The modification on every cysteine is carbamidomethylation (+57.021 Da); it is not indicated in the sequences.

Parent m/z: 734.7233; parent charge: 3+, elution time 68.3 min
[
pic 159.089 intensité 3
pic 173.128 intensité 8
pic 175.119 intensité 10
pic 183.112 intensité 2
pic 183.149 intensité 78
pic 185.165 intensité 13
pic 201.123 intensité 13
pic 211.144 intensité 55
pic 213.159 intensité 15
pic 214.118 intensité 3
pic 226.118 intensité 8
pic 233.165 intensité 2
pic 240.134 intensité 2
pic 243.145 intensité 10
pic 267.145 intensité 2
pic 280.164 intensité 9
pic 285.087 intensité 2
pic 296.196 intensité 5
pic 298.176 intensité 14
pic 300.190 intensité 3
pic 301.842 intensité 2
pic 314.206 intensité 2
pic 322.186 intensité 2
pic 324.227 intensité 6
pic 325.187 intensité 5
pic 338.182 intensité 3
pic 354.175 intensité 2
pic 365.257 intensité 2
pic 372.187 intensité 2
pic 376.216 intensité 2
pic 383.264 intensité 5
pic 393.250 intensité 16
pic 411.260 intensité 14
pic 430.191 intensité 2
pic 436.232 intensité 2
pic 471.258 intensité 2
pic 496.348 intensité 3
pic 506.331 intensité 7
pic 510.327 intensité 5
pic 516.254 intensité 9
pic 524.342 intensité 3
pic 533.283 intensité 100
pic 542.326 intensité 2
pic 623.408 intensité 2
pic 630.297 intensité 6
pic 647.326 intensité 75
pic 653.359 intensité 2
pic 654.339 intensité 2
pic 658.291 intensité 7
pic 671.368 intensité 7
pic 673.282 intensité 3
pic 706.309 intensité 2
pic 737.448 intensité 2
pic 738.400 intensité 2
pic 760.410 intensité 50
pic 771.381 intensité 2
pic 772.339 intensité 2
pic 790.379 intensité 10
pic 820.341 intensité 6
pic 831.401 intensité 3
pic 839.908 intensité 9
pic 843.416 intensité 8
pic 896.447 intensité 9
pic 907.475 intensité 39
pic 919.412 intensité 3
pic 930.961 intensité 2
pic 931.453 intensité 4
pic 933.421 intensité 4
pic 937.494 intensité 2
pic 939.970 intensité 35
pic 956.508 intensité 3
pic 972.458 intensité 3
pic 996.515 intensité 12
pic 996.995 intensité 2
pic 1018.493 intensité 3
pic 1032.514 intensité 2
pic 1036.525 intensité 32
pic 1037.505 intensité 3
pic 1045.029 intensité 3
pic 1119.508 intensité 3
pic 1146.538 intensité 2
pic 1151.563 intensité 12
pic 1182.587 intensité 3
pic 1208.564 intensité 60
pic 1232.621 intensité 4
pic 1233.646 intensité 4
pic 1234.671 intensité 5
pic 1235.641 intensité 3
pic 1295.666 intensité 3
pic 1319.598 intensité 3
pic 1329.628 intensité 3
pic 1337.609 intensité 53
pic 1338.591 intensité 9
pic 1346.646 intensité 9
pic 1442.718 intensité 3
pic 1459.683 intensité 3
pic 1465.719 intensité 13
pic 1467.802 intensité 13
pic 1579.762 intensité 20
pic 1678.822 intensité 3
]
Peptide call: LPISIVNKEGDEFLNPNFR (99%)
Elemental formula: C100H156N26O30; Calculated mass: 2201.1481 Da; Explained intensity: 85%; Cleavages seen: 18 of 18; Source protein: Histone-lysine N-methyltransferase, H3 lysine-9 specific dim-5 (SMACR_07345, A0A8S8ZS32); Location: 39-57; Taxon: Sordaria macrospora; Precursor neutral mass: 2201.148 Da; Order not fixed by the main ion series: none
Peak assignments: y4 (533.283); a2 (183.149); y5 (647.326); y10 (1208.564); b2 (211.144); y11 (1337.609); y6 (760.410); y7 (907.475); y16 2+ (939.970); y8 (1036.525); y13 (1579.762); b4-H2O (393.250); internal IV (213.159); internal PIS (298.176); b4 (411.260); y12 (1465.719); internal IV-CO (185.165); internal IS (201.123); y9 (1151.563); y17 2+ (996.515); internal NK (243.145); y1 (175.119); y13 2+ (790.379); y4-NH3 (516.254); internal PIS-H2O (280.164); y14 2+ (839.908); y15 2+ (896.447); internal IS-CO (173.128); b5-H2O (506.331); y5-NH3 (630.297); b3 (324.227); internal ISI-H2O (296.196); internal LNP (325.187); internal PISIV (510.327); a4 (383.264); y16-NH3 2+ (931.453); y8-H2O (1018.493); b12 (1295.666); y14 (1678.822); y11-H2O (1319.598); internal VN (214.118); y18 2+ (1045.029); internal SIV (300.190); b5 (524.342); a5 (496.348); y14-NH3 2+ (831.401); y3 (436.232); b6 (623.408); y4 2+ (267.145); internal ISI (314.206); y16-H2O 2+ (930.961); b7 (737.448); internal VNKE (471.258); internal NKE-H2O (354.175); internal IS-H2O (183.112); y2 (322.186); internal NKE (372.187); internal KEGD (430.191)

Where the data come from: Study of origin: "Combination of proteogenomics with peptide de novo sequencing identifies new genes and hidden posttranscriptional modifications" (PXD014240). Derived from Sordaria macrospora. Cleavage enzyme: trypsin.